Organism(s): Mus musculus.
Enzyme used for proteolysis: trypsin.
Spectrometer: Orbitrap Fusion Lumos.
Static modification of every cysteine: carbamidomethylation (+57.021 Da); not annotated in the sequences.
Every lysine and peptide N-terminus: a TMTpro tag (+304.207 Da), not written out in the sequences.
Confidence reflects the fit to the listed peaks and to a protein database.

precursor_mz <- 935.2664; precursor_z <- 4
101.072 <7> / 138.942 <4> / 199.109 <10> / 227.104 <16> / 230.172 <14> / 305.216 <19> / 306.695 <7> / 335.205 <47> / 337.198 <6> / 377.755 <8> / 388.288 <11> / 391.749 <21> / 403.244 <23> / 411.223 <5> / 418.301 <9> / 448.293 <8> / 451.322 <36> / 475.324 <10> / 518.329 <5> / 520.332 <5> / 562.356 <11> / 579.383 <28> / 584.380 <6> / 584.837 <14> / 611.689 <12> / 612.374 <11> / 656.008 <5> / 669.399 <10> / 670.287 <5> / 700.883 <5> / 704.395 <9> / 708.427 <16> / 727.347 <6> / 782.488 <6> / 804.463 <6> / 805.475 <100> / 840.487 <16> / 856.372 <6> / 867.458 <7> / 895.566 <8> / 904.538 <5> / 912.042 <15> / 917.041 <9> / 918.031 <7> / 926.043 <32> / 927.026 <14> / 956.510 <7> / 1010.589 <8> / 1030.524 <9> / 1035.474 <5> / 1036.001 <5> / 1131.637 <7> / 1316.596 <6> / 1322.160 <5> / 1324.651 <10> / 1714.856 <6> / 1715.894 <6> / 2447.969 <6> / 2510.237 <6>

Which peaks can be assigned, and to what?
m/z 451.322: y1 +K
m/z 579.383: y2 +Q
m/z 708.427: y3 +E
m/z 805.475: y4 +P
m/z 403.244: y4^2+
m/z 904.538: y5 +V
m/z 418.301: b1 +L
m/z 475.324: b2 +G
m/z 612.374: b3 +H
m/z 306.695: b3^2+
m/z 669.399: b4 +G
m/z 335.205: b4^2+
m/z 782.488: b5 +L
m/z 391.749: b5^2+
m/z 895.566: b6 +L
m/z 448.293: b6^2+
m/z 584.837: b9^2+ +SGE
m/z 926.043: b12^2+ +YSK
m/z 562.356: y2-17
m/z 700.883: b11-18^2+
m/z 917.041: b12-18^2+
m/z 584.380: a3
m/z 199.109: internal PE-28
m/z 227.104: internal PE
m/z 411.223: internal PALE
m/z 101.072: immonium Q
m/z 305.216: intact tag

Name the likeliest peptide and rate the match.
LGHGLLSGEYSKPALESGDGEQVPEQK (0.99)
Probably mixed in: NVADYYPEYK, 2+, precursor 935.50. Ions: b2 518.329, b4 704.395, y4 840.487, b5 867.458, b6 1030.524